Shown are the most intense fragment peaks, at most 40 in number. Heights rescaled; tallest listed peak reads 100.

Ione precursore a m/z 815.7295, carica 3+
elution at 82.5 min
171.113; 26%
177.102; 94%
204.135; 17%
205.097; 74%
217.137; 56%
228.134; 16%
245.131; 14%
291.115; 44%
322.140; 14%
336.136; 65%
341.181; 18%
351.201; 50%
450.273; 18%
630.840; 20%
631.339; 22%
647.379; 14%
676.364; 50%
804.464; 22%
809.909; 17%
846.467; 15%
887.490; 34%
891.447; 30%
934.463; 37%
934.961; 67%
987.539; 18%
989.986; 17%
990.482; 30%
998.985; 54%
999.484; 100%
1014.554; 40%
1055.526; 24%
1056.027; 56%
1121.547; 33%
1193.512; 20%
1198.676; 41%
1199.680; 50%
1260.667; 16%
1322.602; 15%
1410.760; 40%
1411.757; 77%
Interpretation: GFMIESYLEDGRQDKPEVFGK - 99%
Bonds covered: 10 of 20 | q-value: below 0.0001 | Protein: Phospho-2-dehydro-3-deoxyheptonate aldolase (IGS65_009270, A0AAX1K274) | Taxon: Streptococcus mutans | Observed mass: 2444.167 Da
Ions assigned: 204.135 is y2 | 351.201 is y3 | 450.273 is y4 | 676.364 is y6 | 804.464 is y7 | 1260.667 is y11 | 630.840 is y11 2+ | 934.463 is y16 2+ | 998.985 is y17 2+ | 1055.526 is y18 2+ | 205.097 is b2 | 336.136 is b3 | 989.986 is y17-H2O 2+ | 990.482 is y17-NH3 2+ | 177.102 is a2 | 217.137 is int. MI-CO | 245.131 is int. MI | 341.181 is int. DKP | 631.339 is y11 2+ iso1 | 934.961 is y16 2+ iso1 | 999.484 is y17 2+ iso1 | 1056.027 is y18 2+ iso1

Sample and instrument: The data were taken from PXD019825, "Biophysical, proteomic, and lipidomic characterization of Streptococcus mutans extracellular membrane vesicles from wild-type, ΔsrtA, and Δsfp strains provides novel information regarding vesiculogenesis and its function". Sample origin: Streptococcus mutans serotype C. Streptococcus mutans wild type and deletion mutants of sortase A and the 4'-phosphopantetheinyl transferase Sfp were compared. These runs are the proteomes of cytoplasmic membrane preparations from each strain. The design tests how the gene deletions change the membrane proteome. Recorded for this sample: material: cytoplasmic membrane; medium: Terleckyj defined medium; genotype: srtA deletion. The enzyme used for digestion was trypsin. Instrument = Q Exactive HF.